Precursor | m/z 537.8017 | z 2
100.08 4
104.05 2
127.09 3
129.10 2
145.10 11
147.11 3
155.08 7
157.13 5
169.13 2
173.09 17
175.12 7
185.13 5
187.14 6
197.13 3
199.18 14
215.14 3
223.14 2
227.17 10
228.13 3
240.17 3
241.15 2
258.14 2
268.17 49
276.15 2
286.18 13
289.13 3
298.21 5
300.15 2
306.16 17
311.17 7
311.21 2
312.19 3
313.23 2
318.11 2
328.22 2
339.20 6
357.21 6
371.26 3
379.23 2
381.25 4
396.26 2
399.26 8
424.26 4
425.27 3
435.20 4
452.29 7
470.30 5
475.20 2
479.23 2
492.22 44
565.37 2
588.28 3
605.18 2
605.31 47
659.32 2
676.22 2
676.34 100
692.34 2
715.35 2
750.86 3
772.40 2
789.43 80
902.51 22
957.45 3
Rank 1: ATILALGEMR - 0.99
PTMs: none | Theoretical neutral mass: 1073.5903 Da | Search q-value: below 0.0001 | Species: Bacteroides intestinalis | Neutral mass: 1073.589 Da | Residues whose order the peaks leave open: A1-T2
Peak identities: 104.05 (immonium M) | 145.10 (a2) | 155.08 (b2-H2O) | 157.13 (internal LA-CO) | 173.09 (b2) | 175.12 (y1) | 185.13 (internal LA) | 187.14 (internal TI-CO) | 197.13 (internal TI-H2O) | 199.18 (internal IL-CO) | 215.14 (internal TI) | 227.17 (internal IL) | 268.17 (b3-H2O) | 286.18 (b3) | 289.13 (y2-NH3) | 298.21 (internal ILA) | 300.15 (internal LGE) | 306.16 (y2) | 318.11 (internal GEM) | 328.22 (internal TIL) | 371.26 (a4) | 381.25 (b4-H2O) | 399.26 (b4) | 435.20 (y3) | 452.29 (b5-H2O) | 470.30 (b5) | 475.20 (y4-NH3) | 492.22 (y4) | 565.37 (b6-H2O) | 588.28 (y5-NH3) | 605.31 (y5) | 659.32 (y6-NH3) | 676.34 (y6) | 772.40 (y7-NH3) | 789.43 (y7) | 902.51 (y8)

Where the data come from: Enzyme used for proteolysis: trypsin. Acquisition details: instrument Orbitrap Exploris 480, fragmentation HCD.